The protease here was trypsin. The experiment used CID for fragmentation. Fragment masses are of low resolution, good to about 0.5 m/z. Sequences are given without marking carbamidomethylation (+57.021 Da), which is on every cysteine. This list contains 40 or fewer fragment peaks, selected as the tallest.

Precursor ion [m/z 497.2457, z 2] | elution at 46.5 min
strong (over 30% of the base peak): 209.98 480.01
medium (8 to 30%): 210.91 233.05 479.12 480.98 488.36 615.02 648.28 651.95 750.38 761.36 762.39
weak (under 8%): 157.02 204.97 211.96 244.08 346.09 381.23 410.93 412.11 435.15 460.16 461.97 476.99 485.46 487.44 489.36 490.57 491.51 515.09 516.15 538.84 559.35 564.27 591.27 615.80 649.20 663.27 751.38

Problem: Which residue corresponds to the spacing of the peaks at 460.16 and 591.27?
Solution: Gap 131.11: methionine (M), residue mass 131.04.

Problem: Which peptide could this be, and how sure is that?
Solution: TMIGMIDGR
Posterior probability: 99%

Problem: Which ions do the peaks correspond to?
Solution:
y4+	460.16
y5+ +M	591.27
y6+ +G	648.28
y7+ +I	761.36
y7++	381.23
b2+ +TM	233.05
b3+ +I	346.09
y1-H2O+	157.02
a2+	204.97
precursor-H2O++	488.36
y6+ iso1	649.20

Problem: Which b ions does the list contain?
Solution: b2 and b3.

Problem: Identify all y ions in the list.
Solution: y4, y5, y6 and y7.